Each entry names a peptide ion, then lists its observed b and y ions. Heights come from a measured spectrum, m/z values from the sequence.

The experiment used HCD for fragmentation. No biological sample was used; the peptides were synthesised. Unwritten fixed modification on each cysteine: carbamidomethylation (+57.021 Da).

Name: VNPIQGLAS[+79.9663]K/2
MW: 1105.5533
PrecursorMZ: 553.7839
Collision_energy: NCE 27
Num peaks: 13
147.113 9 y1+
214.119 66 b2+
311.171 6 b3+
314.111 2 y2+
385.148 2 y3+
424.255 4 b4+
447.228 61 y8++
504.250 11 y9++
552.314 2 b5+
555.254 16 y5+
683.312 4 y6+
893.449 100 y8+
1007.492 3 y9+

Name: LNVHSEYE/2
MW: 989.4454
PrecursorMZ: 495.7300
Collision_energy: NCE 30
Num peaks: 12
148.060 100 y1+
228.134 9 b2+
276.150 34 b5++
311.124 29 y2+
340.672 4 b6++
422.203 2 b7++
464.262 12 b4+
551.294 8 b5+
664.257 4 y5+
680.336 27 b6+
763.326 8 y6+
843.400 21 b7+

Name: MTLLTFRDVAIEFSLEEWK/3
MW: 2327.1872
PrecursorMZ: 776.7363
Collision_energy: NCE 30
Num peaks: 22
147.113 27 y1+
233.095 53 b2+
333.192 75 y2+
346.180 23 b3+
462.235 28 y3+
489.758 9 b8++
574.810 12 b10++
591.277 38 y4+
704.361 33 y5+
791.393 80 y6+
884.949 23 y14++
935.473 93 y15++
938.462 100 y7+
978.508 15 b8+
992.015 65 y16++
1048.557 96 y17++
1067.504 94 y8+
1077.576 30 b9+
1099.081 46 y18++
1148.613 90 b10+
1180.589 16 y9+
1261.697 26 b11+